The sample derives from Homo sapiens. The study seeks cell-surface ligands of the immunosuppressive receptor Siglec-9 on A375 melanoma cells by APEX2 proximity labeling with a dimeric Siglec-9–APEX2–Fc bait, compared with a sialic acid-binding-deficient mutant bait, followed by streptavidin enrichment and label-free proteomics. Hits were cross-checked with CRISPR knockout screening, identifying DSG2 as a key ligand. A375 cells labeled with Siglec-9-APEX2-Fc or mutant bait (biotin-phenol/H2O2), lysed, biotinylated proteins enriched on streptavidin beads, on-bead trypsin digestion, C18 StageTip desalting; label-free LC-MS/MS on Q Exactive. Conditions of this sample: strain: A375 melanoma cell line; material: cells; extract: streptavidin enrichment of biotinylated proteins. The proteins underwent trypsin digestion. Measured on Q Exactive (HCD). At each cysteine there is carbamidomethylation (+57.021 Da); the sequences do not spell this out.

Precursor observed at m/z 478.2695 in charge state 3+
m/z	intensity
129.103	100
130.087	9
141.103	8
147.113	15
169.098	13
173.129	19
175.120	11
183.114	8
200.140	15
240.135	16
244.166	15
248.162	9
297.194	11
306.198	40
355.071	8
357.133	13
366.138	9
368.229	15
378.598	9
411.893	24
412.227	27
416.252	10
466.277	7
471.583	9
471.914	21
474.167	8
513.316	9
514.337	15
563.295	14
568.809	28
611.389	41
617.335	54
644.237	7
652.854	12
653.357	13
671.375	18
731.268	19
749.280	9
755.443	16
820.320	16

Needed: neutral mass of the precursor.
Result 1431.787 Da; calc: (m/z − 1.00728) × 3.

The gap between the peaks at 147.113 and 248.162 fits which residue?
Difference 101.049, in line with threonine (T) (residue mass 101.048).

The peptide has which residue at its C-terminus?
Lysine (K).

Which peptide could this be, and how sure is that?
KAPPPRDPGTPATK (99%)

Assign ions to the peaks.
147.11 [y1], 248.16 [y2], 416.25 [y4], 671.38 [y7], 568.81 [y11^2], 617.34 [y12^2], 411.89 [y12^3], 652.85 [y13^2], 200.14 [b2], 297.19 [b3], 129.10 [y1-H2O], 130.09 [y1-NH3], 183.11 [b2-NH3], 563.30 [int. PPPRD], 412.23 [y12^3 13C], 653.36 [y13^2 13C]